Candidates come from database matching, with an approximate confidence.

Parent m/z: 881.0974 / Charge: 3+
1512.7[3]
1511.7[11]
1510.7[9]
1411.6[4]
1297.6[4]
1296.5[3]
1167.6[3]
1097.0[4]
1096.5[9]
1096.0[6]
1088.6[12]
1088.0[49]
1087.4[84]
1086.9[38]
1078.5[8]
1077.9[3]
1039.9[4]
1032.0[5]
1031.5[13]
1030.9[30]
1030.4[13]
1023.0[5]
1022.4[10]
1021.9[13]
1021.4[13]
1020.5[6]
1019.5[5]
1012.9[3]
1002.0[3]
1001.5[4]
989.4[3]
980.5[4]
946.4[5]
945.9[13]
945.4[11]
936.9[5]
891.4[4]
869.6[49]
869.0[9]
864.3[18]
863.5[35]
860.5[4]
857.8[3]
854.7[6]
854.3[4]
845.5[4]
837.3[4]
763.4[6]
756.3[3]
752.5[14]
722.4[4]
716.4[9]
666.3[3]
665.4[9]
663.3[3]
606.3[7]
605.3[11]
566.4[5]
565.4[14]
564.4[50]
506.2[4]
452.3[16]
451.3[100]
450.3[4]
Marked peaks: 451.3 y1; 564.4 y2; 665.4 y3; 752.5 y4; 1019.5 y15++; 506.2 b4; 605.3 b5; 763.4 b7; 891.4 b8; 1020.5 b9; 1167.6 b10; 1296.5 b11; 1411.6 b12; 1510.7 b13; 945.4 b16++; 1096.5 b19++; 1030.9 b18-H2O++; 1087.4 b19-H2O++; 863.5 y5-H2O or a8; 452.3 y1 isotope; 565.4 y2 isotope; 666.3 y3 isotope; 1511.7 b13 isotope
Plausible peptides:
1) VYDQVGTQEFEDVSYESTLK[TMTpro] [0.99]
PTMs: a TMTpro tag on K20
Precursor error: -2.4 ppm
Taxon: Homo sapiens
Neutral mass: 2640.270 Da

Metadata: Species sampled: Homo sapiens. Experimental condition: strain: Ramos; material: cells; extract: streptavidin enrichment of probe-labelled proteins (protein-directed ABPP); method: TMT multiplex, MS3, Orbitrap; multiplexed conditions: DMSO or competitors FWG-1A, FWG-1B, FWG-2A, FWG-2B (50 µM, 3 h) followed by alkyne probes FWG-3A, FWG-3B, FWG-4A, FWG-4B (10 µM, 1 h); fraction: 04. Protein digestion was performed with trypsin. Spectra were acquired by CID fragmentation. Fragment m/z values are accurate only to about 0.5.